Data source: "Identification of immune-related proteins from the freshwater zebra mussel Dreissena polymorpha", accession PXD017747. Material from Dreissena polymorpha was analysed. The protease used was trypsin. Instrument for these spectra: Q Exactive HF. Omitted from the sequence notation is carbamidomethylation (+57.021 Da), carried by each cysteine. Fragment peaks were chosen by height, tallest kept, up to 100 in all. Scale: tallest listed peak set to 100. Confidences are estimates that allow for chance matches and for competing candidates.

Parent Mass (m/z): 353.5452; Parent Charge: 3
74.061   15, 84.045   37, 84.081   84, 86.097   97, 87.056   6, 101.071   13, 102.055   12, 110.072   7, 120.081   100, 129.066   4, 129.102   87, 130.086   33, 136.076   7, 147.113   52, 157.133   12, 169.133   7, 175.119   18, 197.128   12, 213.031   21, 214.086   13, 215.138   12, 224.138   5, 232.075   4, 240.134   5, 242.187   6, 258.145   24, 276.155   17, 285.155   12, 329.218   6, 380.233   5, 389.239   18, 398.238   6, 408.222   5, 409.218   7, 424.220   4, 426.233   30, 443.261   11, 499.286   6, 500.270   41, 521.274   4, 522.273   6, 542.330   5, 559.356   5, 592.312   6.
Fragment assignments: 74.061 -> y1++, 84.045 -> immonium E-H2O, 84.081 -> immonium K-NH3, 86.097 -> immonium L/I, 87.056 -> immonium N, 101.071 -> immonium Q, 102.055 -> immonium E, 129.102 -> y1-H2O, 130.086 -> y1-NH3, 147.113 -> y1, 242.187 -> b2, 258.145 -> y2-H2O, 276.155 -> y2, 329.218 -> b3, 389.239 -> y3, 426.233 -> b4-NH3, 443.261 -> b4, 499.286 -> y4-H2O, 500.270 -> y4-NH3, 542.330 -> b5
Peptide call: KLSNVQLEK [99%]
Chemical formula: C46H83N13O15; Monoisotopic mass: 1057.6132 Da; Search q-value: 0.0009; Observed mass: 1057.614 Da